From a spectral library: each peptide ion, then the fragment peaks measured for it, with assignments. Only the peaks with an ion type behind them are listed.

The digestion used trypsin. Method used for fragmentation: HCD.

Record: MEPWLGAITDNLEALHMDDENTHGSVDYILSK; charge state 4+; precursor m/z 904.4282
```text
159.091;26 (imm(W))
233.095;37 (a2)
234.144;34 (y2)
242.150;33 (internal-LGA)
261.090;38 (b2)
347.229;37 (y3)
397.223;66 (internal-PWL)
525.281;22 (internal-PWLGA)
559.795;22 (y10^2)
623.375;31 (y5)
638.365;26 (internal-PWLGAI)
657.307;25 (b5)
839.403;85 (y30^4)
839.654;86 (y30^4 13C)
906.417;64 (y24^3)
912.409;21 (y16^2)
944.111;36 (y25^3)
980.937;66 (y17^2)
981.522;51 (y9)
986.797;100 (y27^3)
1024.491;81 (y28^3)
1037.482;37 (y18^2)
1072.999;35 (y19^2)
1073.500;60 (y19^2 13C)
1118.582;23 (y10)
1137.519;25 (y20^2)
1138.023;45 (y20^2 13C)
1251.079;25 (y22^2)
1308.593;41 (y23^2)
1350.614;25 (y24-NH3^2)
1359.116;51 (y24^2)
```
P(correct): 0.99

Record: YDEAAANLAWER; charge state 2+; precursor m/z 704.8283
```text
136.076;47 (imm(Y))
157.133;9 (internal-LA-CO)
175.119;19 (y1)
185.128;5 (internal-LA)
201.087;6 (internal-EA)
245.077;14 (internal-DE)
251.102;23 (a2)
279.097;54 (b2)
299.171;5 (internal-ANL)
304.161;13 (y2)
316.114;17 (internal-DEA)
387.150;9 (internal-DEAA)
408.140;25 (b3)
473.214;4 (y3-NH3)
479.177;13 (b4)
490.240;17 (y3)
561.277;33 (y4)
674.361;22 (y5)
788.404;50 (y6)
859.441;89 (y7)
930.477;100 (y8)
1001.514;58 (y9)
1112.547;4 (y10-H2O)
1130.556;37 (y10)
1245.581;22 (y11)
```
P(correct): 0.99

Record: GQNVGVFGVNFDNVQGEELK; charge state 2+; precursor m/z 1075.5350
```text
169.061;7 (b2-NH3)
186.087;27 (b2)
186.123;15 (internal-NV-CO)
214.118;13 (internal-NV)
260.196;7 (y2)
271.140;14 (internal-NVG)
283.103;13 (b3-NH3)
300.130;43 (b3)
342.177;5 (internal-QNV)
370.208;8 (internal-NVGV)
371.203;17 (a4)
371.229;5 (y3-H2O)
382.172;8 (b4-NH3)
389.239;6 (y3)
399.198;16 (b4)
439.193;12 (b5-NH3)
456.220;11 (b5)
518.281;4 (y4)
527.293;7 (a6)
537.278;6 (b6-H2O)
538.261;27 (b6-NH3)
555.288;17 (b6)
575.303;32 (y5)
684.345;4 (b7-H2O)
685.331;9 (b7-NH3)
686.335;13 (y6-NH3)
702.356;8 (b7)
703.361;29 (y6)
742.351;4 (b8-NH3)
802.429;12 (y7)
841.420;5 (b9-NH3)
916.472;28 (y8)
1031.499;25 (y9)
1178.567;25 (y10)
1275.583;7 (y11-NH3)
1292.608;65 (y11)
1391.675;22 (y12)
1431.674;9 (y13-NH3)
1448.698;82 (y13)
1578.745;9 (y14-NH3)
1595.765;100 (y14)
1694.834;12 (y15)
1734.835;6 (y16-NH3)
1751.854;52 (y16)
1850.923;4 (y17)
1851.922;5 (y17 13C)
```
P(correct): 0.99